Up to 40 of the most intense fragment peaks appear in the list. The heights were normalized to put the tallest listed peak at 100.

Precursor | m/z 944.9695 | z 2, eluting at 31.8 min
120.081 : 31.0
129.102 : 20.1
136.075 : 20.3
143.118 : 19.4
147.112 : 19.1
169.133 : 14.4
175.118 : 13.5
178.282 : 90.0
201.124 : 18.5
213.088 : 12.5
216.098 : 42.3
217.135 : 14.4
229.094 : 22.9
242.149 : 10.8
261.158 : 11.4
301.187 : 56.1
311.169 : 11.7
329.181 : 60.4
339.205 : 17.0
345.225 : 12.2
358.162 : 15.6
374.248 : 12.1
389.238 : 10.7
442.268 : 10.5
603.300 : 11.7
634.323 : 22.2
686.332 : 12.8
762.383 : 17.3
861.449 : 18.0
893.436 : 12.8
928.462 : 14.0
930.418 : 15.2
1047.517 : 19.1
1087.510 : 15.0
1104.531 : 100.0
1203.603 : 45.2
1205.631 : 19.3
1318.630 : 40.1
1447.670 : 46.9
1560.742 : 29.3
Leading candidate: SAGIIEDVGGEVQNMLEK
How sure: 0.99
Modifications: none
Chemical formula: C79H133N21O30S
Monoisotopic mass: 1887.9248 Da
Mass error: -0.2 ppm
Matched intensity: 62%
Bond coverage: 12 of 17
From protein: Synaptonemal complex protein 3 (Sycp3, P70281)
Organism: Mus musculus
Neutral mass: 1887.924 Da
Residues whose order the peaks leave open: S1-G3, G10-E11, N14-M15, L16-E17
Peak annotations: {"y10": 1104.531, "b4": 329.181, "a4": 301.187, "y13": 1447.670, "y11": 1203.603, "b3": 216.098, "y12": 1318.630, "y14": 1560.742, "y5": 634.323, "y1-H2O": 129.102, "y9": 1047.517, "y1": 147.112, "y7": 861.449, "y6": 762.383, "internal IED": 358.162, "y10-NH3": 1087.510, "b7": 686.332, "b4-H2O": 311.169, "internal AGI": 242.149, "y3": 389.238, "b5": 442.268}

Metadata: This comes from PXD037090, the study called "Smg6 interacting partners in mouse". This sample is of Mus musculus origin. The sample: material: chromatoid body from testis; genotype: control (Smg6 floxed, Ngn3-Cre negative); extract: DDX4 immunoprecipitation (chromatoid body isolation). The proteins were cleaved with trypsin. Peptides were fragmented with HCD and the spectra were recorded on LTQ Orbitrap Elite.